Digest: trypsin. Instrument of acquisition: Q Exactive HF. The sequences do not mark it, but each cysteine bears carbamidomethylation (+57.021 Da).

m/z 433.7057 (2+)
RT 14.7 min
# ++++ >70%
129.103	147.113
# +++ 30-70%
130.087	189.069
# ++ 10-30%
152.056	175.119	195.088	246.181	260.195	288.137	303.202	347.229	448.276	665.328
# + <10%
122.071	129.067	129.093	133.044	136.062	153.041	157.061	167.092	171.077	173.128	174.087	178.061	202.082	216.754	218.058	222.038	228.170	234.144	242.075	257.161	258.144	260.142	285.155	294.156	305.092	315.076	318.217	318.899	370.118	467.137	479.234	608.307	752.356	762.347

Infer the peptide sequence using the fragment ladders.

The precursor's neutral mass is 865.397 Da, given m/z 433.7057 and charge 2+.

y series | from C-terminus | start H2O + H+ (19.018):
y1 147.113: +128.095 = K
y2 260.195: +113.082 = L/I
y3 347.229: +87.034 = S
y4 448.276: +101.047 = T
y5 608.307: +160.031 = C(+57.02)
y6 665.328: +57.021 = G
y7 752.356: +87.028 = S
Remaining mass between the last y ion and MH+: 114.05 = N

With a calculated mass of 865.396 Da, NSGCTSIK is the matched peptide. Telling L from I takes more than these masses.

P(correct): 99%
Matched peaks:
| m/z | ion |
|---|---|
| 129.103 | y1-H2O |
| 130.087 | y1-NH3 |
| 133.044 | immonium C(cam) |
| 147.113 | y1 |
| 174.087 | a2 |
| 202.082 | b2 |
| 242.075 | b3-NH3 |
| 260.195 | y2 |
| 305.092 | internal-SGC |
| 347.229 | y3 |
| 448.276 | y4 |
| 608.307 | y5 |
| 665.328 | y6 |
| 752.356 | y7 |